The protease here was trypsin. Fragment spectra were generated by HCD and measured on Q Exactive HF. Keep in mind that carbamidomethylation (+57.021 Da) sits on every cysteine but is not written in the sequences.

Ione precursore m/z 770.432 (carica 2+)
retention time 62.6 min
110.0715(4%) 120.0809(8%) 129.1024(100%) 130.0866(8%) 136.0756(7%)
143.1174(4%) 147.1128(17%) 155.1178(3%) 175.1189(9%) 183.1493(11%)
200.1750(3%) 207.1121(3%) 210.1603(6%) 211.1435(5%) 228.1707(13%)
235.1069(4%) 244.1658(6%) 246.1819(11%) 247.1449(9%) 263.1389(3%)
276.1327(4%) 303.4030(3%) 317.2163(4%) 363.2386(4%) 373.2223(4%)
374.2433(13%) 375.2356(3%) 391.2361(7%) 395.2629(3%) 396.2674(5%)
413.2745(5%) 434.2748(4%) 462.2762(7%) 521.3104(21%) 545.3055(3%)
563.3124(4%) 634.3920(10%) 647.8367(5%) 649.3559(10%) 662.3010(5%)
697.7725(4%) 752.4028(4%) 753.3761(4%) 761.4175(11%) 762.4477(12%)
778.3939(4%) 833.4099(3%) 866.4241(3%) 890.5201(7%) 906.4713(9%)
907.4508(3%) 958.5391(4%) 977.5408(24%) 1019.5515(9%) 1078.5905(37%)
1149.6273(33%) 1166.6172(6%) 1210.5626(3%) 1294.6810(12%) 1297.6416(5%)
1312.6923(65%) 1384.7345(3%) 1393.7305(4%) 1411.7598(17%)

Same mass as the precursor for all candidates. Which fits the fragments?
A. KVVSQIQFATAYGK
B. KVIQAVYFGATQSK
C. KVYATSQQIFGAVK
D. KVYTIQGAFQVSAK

C (KVYATSQQIFGAVK). Matched b and y ions: 5 for A, 5 for B, 24 for C and 7 for D.

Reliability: 99%
Peak annotations: 147.11 is y1, 246.18 is y2, 317.22 is y3, 374.24 is y4, 521.31 is y5, 634.39 is y6, 762.45 is y7, 890.52 is y8, 977.54 is y9, 1078.59 is y10, 1149.63 is y11, 1312.69 is y12, 1411.76 is y13, 228.17 is b2, 391.24 is b3, 462.28 is b4, 563.31 is b5, 778.39 is b7, 906.47 is b8, 1019.55 is b9, 1166.62 is b10, 1294.68 is b12, 647.84 is b12 2+, 1393.73 is b13, 129.10 is y1-H2O, 130.09 is y1-NH3, 210.16 is b2-H2O, 211.14 is b2-NH3, 373.22 is b3-H2O, 545.31 is b5-H2O, 200.18 is a2, 363.24 is a3, 434.27 is a4, 761.42 is p-H2O 2+, 207.11 is int(YA-CO), 235.11 is int(YA), 263.14 is int(VY), 276.13 is int(FGA), 120.08 is immonium F, 136.08 is immonium Y